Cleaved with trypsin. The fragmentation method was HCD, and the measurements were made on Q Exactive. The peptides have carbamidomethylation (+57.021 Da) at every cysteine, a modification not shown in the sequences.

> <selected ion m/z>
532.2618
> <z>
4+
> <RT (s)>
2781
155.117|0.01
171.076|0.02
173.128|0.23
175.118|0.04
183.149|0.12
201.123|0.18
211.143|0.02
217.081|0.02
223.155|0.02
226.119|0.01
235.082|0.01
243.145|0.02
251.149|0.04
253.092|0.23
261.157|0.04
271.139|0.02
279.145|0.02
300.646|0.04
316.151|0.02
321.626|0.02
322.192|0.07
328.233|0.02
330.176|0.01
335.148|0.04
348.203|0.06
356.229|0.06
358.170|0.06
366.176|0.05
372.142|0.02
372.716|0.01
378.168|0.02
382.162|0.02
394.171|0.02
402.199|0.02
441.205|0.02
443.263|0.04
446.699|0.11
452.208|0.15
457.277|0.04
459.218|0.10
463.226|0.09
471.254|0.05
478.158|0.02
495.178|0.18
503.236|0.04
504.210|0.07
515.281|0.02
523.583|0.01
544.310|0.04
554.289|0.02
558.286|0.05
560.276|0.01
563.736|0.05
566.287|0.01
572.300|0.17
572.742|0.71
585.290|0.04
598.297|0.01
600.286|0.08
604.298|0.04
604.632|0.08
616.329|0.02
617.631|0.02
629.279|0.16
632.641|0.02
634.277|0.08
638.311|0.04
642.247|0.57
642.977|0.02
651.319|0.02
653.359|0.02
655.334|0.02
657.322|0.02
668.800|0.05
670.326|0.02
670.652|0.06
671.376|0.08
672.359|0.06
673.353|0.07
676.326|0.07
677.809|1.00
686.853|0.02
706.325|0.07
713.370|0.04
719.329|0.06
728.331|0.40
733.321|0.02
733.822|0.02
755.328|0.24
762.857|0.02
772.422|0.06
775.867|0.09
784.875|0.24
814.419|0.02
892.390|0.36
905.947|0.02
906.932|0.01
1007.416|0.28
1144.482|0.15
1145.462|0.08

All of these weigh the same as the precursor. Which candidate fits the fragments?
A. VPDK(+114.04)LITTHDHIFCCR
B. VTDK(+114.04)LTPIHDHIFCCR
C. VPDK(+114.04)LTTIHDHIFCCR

B: VTDK(+114.04)LTPIHDHIFCCR. The counts of b and y ions that match are 17 for A, 29 for B and 18 for C.

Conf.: 99%
Peak identities:
| m/z | ion |
|---|---|
| 677.81 | y_10++ |
| 572.74 | y_8++ |
| 642.25 | y_4+ |
| 728.33 | y_11++ |
| 892.39 | y_6+ |
| 1007.42 | y_7+ |
| 784.88 | y_12++ |
| 755.33 | y_5+ |
| 173.13 | a_2+ |
| 253.09 | int(HD) |
| 495.18 | y_3+ |
| 201.12 | b_2+ |
| 572.30 | int(TDK(+114.04)L) |
| 629.28 | y_9++ |
| 1144.48 | y_8+ |
| 452.21 | y_10+++ |
| 183.15 | int(PI-CO) |
| 446.70 | y_6++ |
| 459.22 | int(TDK(+114.04)) |
| 775.87 | y_12-H2O++ |
| 463.23 | int(PIHD) |
| 671.38 | b_5+ |
| 604.63 | y_13+++ M+1 |
| 600.29 | int(PIHDH) |
| 504.21 | y_7++ |
| 676.33 | y_15+++ |
| 719.33 | y_11-H2O++ |
| 348.20 | int(PIH) |
| 358.17 | int(DK(+114.04)) |
| 356.23 | int(K(+114.04)L) |
| 772.42 | b_6+ |
| 563.74 | y_8-H2O++ |
| 366.18 | int(IHD) |
| 471.25 | int(DK(+114.04)L) |
| 668.80 | y_10-H2O++ |
| 558.29 | b_4+ |
| 175.12 | y_1+ |
| 604.30 | y_13+++ |
| 261.16 | int(IF) |
| 503.24 | int(IHDH) |
| 713.37 | int(PIHDHI) |
| 251.15 | int(IH) |
| 457.28 | int(K(+114.04)LT) |
| 335.15 | y_2+ |
| 271.14 | b_4-NH3++ |
| 217.08 | int(TD) |
| 651.32 | b_15+++ |
| 905.95 | y_13++ |
| 328.23 | int(K(+114.04)L-CO) |
| 653.36 | b_5-H2O+ |
| 382.16 | y_8+++ |
| 321.63 | y_4++ |
| 378.17 | y_5++ |
| 223.16 | int(IH-CO) |
| 211.14 | int(PI) |
| 441.21 | int(TDK(+114.04)-H2O) |
| 478.16 | y_3-NH3+ |
| 316.15 | b_3+ |
| 523.58 | y_12+++ |
| 330.18 | int(DK(+114.04)-CO) |